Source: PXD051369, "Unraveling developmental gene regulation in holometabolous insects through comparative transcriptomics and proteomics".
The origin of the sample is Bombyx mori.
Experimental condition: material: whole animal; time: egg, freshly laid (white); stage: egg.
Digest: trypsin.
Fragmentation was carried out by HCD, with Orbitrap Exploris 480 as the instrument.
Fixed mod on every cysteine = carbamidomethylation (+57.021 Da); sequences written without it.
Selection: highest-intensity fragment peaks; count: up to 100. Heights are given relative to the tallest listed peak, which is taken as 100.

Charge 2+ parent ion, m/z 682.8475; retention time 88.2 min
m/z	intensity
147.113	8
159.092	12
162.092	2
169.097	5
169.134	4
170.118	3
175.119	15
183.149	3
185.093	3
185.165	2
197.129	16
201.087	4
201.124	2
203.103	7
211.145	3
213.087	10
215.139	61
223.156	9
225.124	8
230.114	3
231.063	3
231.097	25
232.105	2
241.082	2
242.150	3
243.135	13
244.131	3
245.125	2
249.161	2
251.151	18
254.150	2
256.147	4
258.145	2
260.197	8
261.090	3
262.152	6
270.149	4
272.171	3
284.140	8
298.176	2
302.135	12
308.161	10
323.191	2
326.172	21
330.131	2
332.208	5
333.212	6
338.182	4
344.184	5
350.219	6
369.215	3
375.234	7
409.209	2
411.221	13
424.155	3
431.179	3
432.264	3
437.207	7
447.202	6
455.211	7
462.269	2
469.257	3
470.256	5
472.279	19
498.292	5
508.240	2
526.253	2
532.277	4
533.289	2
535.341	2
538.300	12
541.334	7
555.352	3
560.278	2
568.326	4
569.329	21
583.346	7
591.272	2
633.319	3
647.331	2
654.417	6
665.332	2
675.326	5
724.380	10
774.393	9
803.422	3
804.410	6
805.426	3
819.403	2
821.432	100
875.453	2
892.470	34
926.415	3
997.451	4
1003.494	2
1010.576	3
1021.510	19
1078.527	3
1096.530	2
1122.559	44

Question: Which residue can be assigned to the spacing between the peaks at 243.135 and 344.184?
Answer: The gap amounts to 101.049; the matching residue is threonine (T) at residue mass 101.048.

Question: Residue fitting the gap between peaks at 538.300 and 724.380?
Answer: Difference 186.080, in line with tryptophan (W) (residue mass 186.079).

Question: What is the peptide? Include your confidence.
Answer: EITEAPWYLSR
How sure: high, 99%
Competing matches: nothing close

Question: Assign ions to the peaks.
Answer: W immonium at 159.092, int AP at 169.097, y1 at 175.119, int EA at 201.087, int LS at 201.124, int TE-CO at 203.103, int TE-H2O at 213.087, a2 at 215.139, b2-H2O at 225.124, int TE at 231.097, b2 at 243.135, y2-NH3 at 245.125, int PW-CO at 256.147, y2 at 262.152, int PW at 284.140, int TEA at 302.135, b3-H2O at 326.172, b3 at 344.184, y3 at 375.234, y6^2+ at 411.221, int PWY at 447.202, b4-H2O at 455.211, b5-H2O at 526.253, y4 at 538.300, y5 at 724.380, y6-H2O at 803.422, y6-NH3 at 804.410, y6 at 821.432, y7 at 892.470, y8-H2O at 1003.494, y8 at 1021.510, y9 at 1122.559

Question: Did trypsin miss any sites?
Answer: Missed sites: 0.

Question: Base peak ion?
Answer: Ion y6 is the peak at m/z 821.432: the last 6 residues (PWYLSR), charge 1+.

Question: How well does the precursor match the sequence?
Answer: Since the calculated m/z is 682.8459, the error works out to +2.4 ppm.

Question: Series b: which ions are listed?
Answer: b2 and b3.